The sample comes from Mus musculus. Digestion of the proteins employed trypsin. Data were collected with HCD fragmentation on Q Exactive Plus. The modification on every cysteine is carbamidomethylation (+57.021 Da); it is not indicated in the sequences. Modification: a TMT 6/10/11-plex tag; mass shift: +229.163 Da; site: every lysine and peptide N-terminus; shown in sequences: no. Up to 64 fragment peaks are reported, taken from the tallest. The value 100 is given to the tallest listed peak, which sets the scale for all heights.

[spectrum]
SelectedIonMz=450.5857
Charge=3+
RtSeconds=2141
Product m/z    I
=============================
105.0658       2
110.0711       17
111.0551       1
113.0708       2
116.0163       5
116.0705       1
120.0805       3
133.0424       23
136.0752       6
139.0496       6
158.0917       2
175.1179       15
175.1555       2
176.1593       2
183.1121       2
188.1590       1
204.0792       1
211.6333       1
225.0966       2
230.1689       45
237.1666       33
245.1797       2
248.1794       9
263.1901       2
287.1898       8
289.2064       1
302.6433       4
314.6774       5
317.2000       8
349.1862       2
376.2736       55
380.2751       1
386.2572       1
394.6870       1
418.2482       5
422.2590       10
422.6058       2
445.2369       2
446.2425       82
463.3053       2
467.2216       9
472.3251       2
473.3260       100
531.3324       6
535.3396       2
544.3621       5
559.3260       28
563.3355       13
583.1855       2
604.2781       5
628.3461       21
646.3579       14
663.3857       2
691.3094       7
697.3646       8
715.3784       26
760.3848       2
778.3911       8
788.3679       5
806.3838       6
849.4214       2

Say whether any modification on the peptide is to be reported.
No.

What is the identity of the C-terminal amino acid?
Residue: lysine (K).

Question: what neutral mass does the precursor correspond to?
Neutral mass: 1348.735 Da; formula: (m/z − 1.00728) × 3.

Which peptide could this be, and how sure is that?
SELSCAPK
Confidence in the match: 0.99

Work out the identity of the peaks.
ion	m/z
y2+	473.33
b2+	446.24
y1+	376.27
whole tag	230.17
y2++	237.17
b3+	559.33
Imm-C(cam)	133.04
b4-H2O+	628.35
b4+	646.36
b1+	317.20
a5+	778.39
b5+	806.38
a3+	531.33
y3+	544.36
a2+	418.25
a1+	289.21